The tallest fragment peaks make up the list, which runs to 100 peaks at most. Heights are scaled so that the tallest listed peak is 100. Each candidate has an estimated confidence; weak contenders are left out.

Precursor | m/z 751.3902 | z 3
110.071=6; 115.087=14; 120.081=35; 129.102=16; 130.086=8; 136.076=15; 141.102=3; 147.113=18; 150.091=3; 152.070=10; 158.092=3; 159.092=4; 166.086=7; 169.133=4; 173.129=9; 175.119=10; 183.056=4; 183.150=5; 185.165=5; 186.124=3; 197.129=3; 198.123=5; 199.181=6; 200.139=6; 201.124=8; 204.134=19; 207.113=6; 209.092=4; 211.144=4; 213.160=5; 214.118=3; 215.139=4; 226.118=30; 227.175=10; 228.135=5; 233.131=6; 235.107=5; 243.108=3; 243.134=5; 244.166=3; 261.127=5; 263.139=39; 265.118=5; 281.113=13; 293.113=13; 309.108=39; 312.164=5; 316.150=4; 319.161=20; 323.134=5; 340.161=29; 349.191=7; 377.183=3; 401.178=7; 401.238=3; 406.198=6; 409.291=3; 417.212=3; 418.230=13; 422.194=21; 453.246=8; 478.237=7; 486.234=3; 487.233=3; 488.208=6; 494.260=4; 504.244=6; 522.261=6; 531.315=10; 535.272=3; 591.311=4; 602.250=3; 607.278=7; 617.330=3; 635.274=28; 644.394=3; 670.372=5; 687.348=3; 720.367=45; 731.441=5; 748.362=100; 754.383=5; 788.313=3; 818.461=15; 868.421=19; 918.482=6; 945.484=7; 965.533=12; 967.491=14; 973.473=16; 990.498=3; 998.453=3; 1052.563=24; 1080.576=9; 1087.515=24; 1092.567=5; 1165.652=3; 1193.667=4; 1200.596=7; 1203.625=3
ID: REDSFLPQNLSFSSLLVDGK 99%
Modified residues: none
Molecular formula: C100H158N26O33
Theoretical neutral mass: 2251.1485 Da
Error: +0.1 ppm
Share of listed intensity explained: 51%
Bond coverage: 16 of 19
Observed mass: 2251.149 Da
Assignments:
y1 147.113
y2 204.134
y3 319.161
y4 418.230
y5 531.315
y6 644.394
y7 731.441
y8 818.461
y9 965.533
y10 1052.563
y11 1165.652
b3 401.178
b4 488.208
b5 635.274
b6 748.362
b8 973.473
b8^2+ 487.233
b9 1087.515
b10 1200.596
b17^2+ 967.491
y1-H2O 129.102
y1-NH3 130.086
y2-H2O 186.124
b8-H2O^2+ 478.237
a6 720.367
a8 945.484
int. PQN 340.161
int. SSLL 401.238
int. LPQN 453.246
int. PQNLSF 687.348
imm. F 120.081

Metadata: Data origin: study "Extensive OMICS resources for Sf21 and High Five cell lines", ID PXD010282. Species in the dataset: Spodoptera frugiperda and Trichoplusia ni. Recorded for this sample: strain: Sf21; material: cells; extract: tryptic peptides, high pH reversed-phase prefractionated; method: MaxQuant Andromeda peak list, HCD FTMS. Proteolysis: trypsin. The peak lists were processed by MaxQuant, which moves fragments of known charge to their 1+ m/z.